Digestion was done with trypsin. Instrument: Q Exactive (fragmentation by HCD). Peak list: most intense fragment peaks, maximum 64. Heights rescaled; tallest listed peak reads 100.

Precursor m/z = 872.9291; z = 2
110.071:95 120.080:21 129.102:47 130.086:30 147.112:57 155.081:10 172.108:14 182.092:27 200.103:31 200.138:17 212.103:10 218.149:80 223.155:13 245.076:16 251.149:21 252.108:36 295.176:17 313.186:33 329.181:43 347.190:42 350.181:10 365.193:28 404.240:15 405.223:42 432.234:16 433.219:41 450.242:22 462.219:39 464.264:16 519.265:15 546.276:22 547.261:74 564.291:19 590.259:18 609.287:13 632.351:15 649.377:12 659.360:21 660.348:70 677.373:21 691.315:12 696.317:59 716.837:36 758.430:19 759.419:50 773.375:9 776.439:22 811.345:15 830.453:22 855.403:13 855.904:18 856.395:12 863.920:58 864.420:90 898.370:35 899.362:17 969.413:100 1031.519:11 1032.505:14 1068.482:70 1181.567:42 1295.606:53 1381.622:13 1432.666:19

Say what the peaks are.
- y1 +K, 147.112
- y2 +A, 218.149
- y3 +E, 347.190
- y4 +D, 462.219
- y5 +F, 609.287
- y6 +S, 696.317
- y7 +D, 811.345
- y8 +S, 898.370
- y9 +A, 969.413
- y10 +V, 1068.482
- y11 +L, 1181.567
- y12 +N, 1295.606
- y13 +H, 1432.666
- y13²⁺, 716.837
- y14²⁺ +L, 773.375
- b2 +QA, 200.103
- b3 +L, 313.186
- b4 +H, 450.242
- b5 +N, 564.291
- b6 +L, 677.373
- b7 +V, 776.439
- y1-H2O, 129.102
- y1-NH3, 130.086
- y2-H2O, 200.138
- y3-H2O, 329.181
- b2-H2O, 182.092
- b3-H2O, 295.176
- b4-H2O, 432.234
- b4-NH3, 433.219
- b5-H2O, 546.276
- b5-NH3, 547.261
- b6-H2O, 659.360
- b6-NH3, 660.348
- b7-H2O, 758.430
- b7-NH3, 759.419
- b8-NH3, 830.453
- b10-H2O, 1031.519
- b10-NH3, 1032.505
- b13-NH3, 1381.622
- b13-NH3²⁺, 691.315
- a2, 172.108
- a6, 649.377
- precursor-H2O²⁺, 863.920
- precursor-NH3²⁺, 864.420
- internal LH-CO, 223.155
- internal DE, 245.076
- internal LH, 251.149
- internal HN, 252.108
- internal LHN, 365.193
- imm(H), 110.071
- imm(F), 120.080

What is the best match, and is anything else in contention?
QALHNLVASDSFDEAK
Estimated confidence: 0.99

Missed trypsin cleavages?
It has none.

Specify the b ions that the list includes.
b2, b3, b4, b5, b6 and b7.